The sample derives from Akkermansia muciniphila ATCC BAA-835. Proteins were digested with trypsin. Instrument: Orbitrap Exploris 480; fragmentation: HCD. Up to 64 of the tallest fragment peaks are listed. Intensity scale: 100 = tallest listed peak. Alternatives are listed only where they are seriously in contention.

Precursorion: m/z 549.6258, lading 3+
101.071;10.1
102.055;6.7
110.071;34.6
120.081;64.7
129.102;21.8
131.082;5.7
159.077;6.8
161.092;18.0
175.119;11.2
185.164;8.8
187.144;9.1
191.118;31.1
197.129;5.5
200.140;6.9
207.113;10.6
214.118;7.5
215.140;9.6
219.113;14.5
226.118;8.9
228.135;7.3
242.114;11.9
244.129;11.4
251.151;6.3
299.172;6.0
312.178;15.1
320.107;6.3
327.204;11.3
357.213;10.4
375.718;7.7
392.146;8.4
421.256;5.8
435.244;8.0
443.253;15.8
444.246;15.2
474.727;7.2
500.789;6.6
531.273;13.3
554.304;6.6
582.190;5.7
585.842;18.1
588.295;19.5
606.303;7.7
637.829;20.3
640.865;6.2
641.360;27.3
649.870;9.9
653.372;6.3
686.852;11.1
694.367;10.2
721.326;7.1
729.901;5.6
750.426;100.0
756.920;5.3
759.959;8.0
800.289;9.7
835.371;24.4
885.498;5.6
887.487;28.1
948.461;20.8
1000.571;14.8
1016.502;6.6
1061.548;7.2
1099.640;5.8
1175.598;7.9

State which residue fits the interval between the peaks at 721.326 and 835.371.
Gap: 114.045 | Match: asparagine (N) | Residue mass: 114.043

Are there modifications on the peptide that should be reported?
Modifications to report: none.

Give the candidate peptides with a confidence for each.
ASTLVNLLNDAEKCR
Confidence in the match: 99%

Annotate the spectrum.
immonium E = 102.055, a2 = 131.082, b2 = 159.077, y1 = 175.119, b3-H2O = 242.114, LVN internal = 327.204, y8^2 = 474.727, y9^2 = 531.273, y10^2 = 588.295, y5 = 606.303, y11^2 = 637.829, y12^2 = 694.367, y6 = 721.326, y7 = 835.371, y8 = 948.461, y9 = 1061.548, y10 = 1175.598
Likely also present: AFCSFEDVQAVIHPVLEHR (4+), giving b2 = 219.113, y2 = 312.178, y4 = 554.304, y5 = 653.372, y6 = 750.426, b7 = 800.289, y7 = 887.487, y8 = 1000.571, y9 = 1099.640